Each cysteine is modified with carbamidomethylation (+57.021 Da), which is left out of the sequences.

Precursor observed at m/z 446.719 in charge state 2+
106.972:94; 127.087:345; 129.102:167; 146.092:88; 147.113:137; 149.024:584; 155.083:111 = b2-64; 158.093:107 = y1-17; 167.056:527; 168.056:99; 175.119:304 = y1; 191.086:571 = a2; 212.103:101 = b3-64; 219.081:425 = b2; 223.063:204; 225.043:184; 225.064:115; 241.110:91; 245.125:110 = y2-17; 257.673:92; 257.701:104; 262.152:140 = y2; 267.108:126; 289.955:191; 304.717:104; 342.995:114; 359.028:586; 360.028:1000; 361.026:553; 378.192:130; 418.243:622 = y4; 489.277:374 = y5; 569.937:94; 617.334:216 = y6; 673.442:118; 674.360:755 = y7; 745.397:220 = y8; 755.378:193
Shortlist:
* M[Oxidation]AGQAGVSR: 0.99
Mods: oxidation on M1
Chemical formula: C34H61N13O13S
Calculated monoisotopic mass: 891.4233 Da
Intensity explained: 40%
Cleavages seen: 7 of 8
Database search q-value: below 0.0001
Source protein: 5-methyltetrahydropteroyltriglutamate--homocysteine methyltransferase (metE, Q7WKM7)
Protein positions: 408-416

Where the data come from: Sampled organism(s): Bordetella bronchiseptica. Proteolysis was carried out with trypsin. Instrument used: Q Exactive.